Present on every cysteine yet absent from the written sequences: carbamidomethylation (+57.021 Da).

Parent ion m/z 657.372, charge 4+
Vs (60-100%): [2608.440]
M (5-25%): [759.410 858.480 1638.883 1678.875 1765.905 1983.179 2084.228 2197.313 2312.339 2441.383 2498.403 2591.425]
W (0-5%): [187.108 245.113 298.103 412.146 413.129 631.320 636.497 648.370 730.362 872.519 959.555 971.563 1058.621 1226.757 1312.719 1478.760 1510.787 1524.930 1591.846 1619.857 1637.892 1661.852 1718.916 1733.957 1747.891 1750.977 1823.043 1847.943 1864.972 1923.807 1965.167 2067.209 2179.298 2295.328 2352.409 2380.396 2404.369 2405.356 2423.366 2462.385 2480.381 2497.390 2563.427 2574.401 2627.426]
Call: QGEDITSKKDRGVLKIVKRVGNGE (90%)
PTMs: none
Calculated mass: 2625.4562 Da
Bond coverage: 11 of 23
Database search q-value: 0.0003
From protein: Peptidyl-prolyl cis-trans isomerase FKBP5 (FKBP5, Q13451)
Precursor neutral mass: 2625.459 Da
Order taken from the database: S7-D10, R11-K15, R19-E24
Explained peaks:
298.103 → b3-NH3
412.146 → b4-H2O
413.129 → b4-NH3
631.320 → y6
759.410 → y7
858.480 → y8
971.563 → y9
1510.787 → b14-NH3
1524.930 → y14
1637.892 → b15-H2O
1638.883 → b15-NH3
1750.977 → b16-H2O
1965.167 → y18-H2O
1983.179 → y18
2067.209 → y19-NH3
2084.228 → y19
2179.298 → y20-H2O
2197.313 → y20
2295.328 → y21-NH3
2312.339 → y21
2404.369 → b22-H2O
2405.356 → b22-NH3
2423.366 → y22-H2O
2441.383 → y22
2462.385 → b23-NH3
2480.381 → y23-H2O
2498.403 → y23

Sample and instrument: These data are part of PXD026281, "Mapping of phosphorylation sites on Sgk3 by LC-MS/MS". The sample was taken from Homo sapiens. Sample conditions: strain: HEK 293T cells (expression host); material: purified recombinant Sgk3 protein; extract: GluC digest. Proteolytic enzyme: Glu-C. MS used: Q Exactive. Multiply charged fragments may be listed at their singly charged m/z, since the data were charge-deconvoluted.